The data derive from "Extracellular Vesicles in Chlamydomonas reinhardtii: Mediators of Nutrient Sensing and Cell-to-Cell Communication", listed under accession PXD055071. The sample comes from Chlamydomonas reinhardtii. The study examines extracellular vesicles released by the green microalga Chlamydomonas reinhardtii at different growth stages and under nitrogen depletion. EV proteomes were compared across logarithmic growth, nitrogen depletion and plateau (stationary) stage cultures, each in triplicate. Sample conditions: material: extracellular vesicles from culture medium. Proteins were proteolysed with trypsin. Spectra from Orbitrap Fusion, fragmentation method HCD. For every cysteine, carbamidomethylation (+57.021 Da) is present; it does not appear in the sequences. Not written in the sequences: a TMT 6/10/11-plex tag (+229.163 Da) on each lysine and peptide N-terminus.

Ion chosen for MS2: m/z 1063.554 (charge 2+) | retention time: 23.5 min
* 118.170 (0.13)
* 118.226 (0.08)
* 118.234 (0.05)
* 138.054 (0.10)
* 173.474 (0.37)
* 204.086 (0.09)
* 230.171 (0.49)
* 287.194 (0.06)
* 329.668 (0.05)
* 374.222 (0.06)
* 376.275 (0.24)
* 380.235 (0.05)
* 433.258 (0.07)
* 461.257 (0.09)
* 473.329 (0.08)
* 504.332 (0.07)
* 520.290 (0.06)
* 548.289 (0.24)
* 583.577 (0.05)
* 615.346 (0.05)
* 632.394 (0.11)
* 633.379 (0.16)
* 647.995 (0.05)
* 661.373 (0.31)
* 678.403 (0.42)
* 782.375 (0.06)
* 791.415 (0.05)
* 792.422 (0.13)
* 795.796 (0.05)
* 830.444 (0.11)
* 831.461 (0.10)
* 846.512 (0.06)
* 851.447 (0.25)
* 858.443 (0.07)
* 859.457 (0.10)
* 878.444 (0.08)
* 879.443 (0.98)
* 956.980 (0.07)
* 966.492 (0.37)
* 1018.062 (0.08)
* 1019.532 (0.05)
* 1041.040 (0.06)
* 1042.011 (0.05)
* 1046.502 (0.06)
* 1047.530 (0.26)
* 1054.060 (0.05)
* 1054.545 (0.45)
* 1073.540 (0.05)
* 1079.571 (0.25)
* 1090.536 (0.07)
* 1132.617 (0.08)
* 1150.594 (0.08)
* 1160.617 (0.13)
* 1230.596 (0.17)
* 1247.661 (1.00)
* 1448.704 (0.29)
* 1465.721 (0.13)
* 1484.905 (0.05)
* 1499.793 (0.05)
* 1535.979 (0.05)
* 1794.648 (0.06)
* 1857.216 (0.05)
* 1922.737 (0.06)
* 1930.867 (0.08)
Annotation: whole tag (230.17) | b1 (287.19) | b2 (374.22) | y1 (376.28) | a3 (433.26) | b3 (461.26) | y2 (504.33) | a4 (520.29) | b4 (548.29) | y3 (632.39) | a5 (633.38) | b5 (661.37) | y4 (792.42) | a6 (851.45) | b6 (879.44) | y6 (966.49) | a8 (1019.53) | b8 (1047.53) | precursor-H2O^2 (1054.55) | y7 (1079.57) | y8-H2O (1132.62) | y8 (1150.59) | b9 (1160.62) | b10 (1247.66) | y10-NH3 (1448.70) | y10 (1465.72)
Top candidate: GSSSLW[+31.9898]PALSSCQQK (0.90)
Modifications: dioxidation on W6 | Elemental formula: C85[13C]8H150N22[15N]2O30S | Intensity explained: 66% | Bonds covered: 14 of 14 | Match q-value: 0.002 | Source protein: Pherophorin domain-containing protein (CHLRE_09g396100v5, A0A2K3DD77) | Species: Chlamydomonas reinhardtii | Neutral mass: 2125.093 Da